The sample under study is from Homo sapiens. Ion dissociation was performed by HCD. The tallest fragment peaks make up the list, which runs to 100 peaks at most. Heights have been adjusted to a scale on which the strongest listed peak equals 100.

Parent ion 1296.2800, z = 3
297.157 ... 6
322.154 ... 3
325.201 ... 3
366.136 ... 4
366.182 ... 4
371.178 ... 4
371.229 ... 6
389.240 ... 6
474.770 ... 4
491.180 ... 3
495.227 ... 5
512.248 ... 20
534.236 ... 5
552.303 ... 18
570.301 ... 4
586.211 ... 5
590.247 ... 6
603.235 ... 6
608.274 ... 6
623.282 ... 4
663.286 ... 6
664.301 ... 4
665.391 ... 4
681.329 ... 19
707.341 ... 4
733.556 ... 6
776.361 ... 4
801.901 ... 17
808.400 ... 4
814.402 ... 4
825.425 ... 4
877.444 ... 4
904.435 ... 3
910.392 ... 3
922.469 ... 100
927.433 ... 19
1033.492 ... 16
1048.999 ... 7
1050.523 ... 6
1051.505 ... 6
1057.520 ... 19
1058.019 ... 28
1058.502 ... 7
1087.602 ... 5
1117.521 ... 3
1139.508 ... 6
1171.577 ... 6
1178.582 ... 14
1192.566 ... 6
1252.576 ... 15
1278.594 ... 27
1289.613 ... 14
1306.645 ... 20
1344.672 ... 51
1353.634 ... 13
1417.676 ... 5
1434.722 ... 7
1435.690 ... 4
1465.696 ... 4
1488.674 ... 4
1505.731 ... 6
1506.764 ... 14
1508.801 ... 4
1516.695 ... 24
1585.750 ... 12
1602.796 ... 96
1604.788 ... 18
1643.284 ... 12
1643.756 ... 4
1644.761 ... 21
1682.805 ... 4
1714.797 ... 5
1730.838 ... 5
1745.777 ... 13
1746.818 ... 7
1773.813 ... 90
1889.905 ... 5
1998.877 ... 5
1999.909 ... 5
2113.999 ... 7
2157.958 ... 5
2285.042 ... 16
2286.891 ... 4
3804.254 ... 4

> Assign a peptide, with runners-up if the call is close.
SGGSNAEPARPDITYQEPQGTQPAQQQQPC[Carbamidomethyl]LYEIK, 99%

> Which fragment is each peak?
int QPA 297.157, int PC[Carbamidomethyl]L 371.178, y3-H2O 371.229, y3 389.240, int PQGTQ 512.248, int PC[Carbamidomethyl]LY 534.236, y4 552.303, b7-NH3 586.211, b7 603.235, y5 665.391, int PAQQQQ 681.329, int PC[Carbamidomethyl]LYEI 776.361, y13 2+ 801.901, y6-NH3 808.400, y6 825.425, b10-NH3 910.392, y7 922.469, b10 927.433, y8-NH3 1033.492, y18-NH3 2+ 1048.999, y8 1050.523, y18 2+ 1057.520, y18 2+ isotope 1058.019, b12 1139.508, y9 1178.582, b13 1252.576, y10-NH3 1289.613, y10 1306.645, b14 1353.634, y11-NH3 1417.676, y11 1434.722, y12 1505.731, b15 1516.695, y13-NH3 1585.750, y13 1602.796, b16 1644.761, y14 1730.838, b17 1773.813, b19 1998.877, y18 2113.999, b22 2285.042

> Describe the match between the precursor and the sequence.
The m/z should be 1296.2815 in theory, so the error is -1.2 ppm.

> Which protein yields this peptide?
Coiled-coil-helix-coiled-coil-helix domain-containing protein 2 (CHCHD2, Q9Y6H1), residues 85 to 119.

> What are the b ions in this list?
b7, b10, b12, b13, b14, b15, b16, b17, b19 and b22.

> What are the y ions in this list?
y3, y4, y5, y6, y7, y8, y9, y10, y11, y12, y13, y14 and y18.